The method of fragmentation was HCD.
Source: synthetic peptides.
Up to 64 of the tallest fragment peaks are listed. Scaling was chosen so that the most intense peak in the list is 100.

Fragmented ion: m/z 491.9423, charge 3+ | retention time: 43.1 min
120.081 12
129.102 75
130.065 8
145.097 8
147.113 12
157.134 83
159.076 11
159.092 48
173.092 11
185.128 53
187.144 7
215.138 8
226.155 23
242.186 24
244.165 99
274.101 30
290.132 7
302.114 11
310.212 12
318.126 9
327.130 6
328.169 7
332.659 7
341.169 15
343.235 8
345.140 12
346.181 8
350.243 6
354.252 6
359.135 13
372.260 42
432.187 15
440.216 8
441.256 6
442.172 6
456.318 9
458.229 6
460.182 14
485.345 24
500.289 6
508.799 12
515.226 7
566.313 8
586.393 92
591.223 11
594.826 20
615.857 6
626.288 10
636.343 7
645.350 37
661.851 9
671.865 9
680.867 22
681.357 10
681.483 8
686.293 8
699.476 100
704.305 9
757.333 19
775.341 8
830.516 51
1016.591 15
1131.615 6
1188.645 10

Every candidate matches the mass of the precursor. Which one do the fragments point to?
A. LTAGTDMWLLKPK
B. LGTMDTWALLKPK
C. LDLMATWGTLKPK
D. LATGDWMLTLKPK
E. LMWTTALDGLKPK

D
Matched ions (b and y): 10 for A, 5 for B, 6 for C, 19 for D and 5 for E.

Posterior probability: 99%
Identified fragments:
* 699.476 = y6
* 244.165 = y2
* 586.393 = y5
* 157.134 = a2
* 129.102 = y1-H2O
* 185.128 = b2
* 830.516 = y7
* 159.092 = immonium W
* 372.260 = y3
* 645.350 = y11 2+
* 274.101 = int TGD
* 485.345 = y4
* 242.186 = int LK
* 226.155 = y2-H2O
* 680.867 = y12 2+
* 594.826 = y10 2+
* 757.333 = b7-H2O
* 1016.591 = y8
* 460.182 = int TGDW
* 359.135 = int GDW
* 147.113 = y1
* 508.799 = y8 2+
* 345.140 = int ATGD
* 159.076 = int TG
* 173.092 = int AT
* 302.114 = int DW
* 626.288 = b6-H2O
* 1188.645 = y10
* 671.865 = y12-H2O 2+
* 318.126 = int WM
* 456.318 = int LTLK
* 343.235 = int TLK
* 566.313 = y9 2+
* 215.138 = int LT
* 346.181 = int MLT
* 440.216 = b5-H2O
* 145.097 = int AT-CO
* 775.341 = b7
* 636.343 = y11-H2O 2+
* 290.132 = int WM-CO
* 187.144 = int LT-CO
* 328.169 = int MLT-H2O
* 500.289 = y8-NH3 2+
* 354.252 = y3-H2O
* 458.229 = b5
* 350.243 = y6 2+
* 1131.615 = y9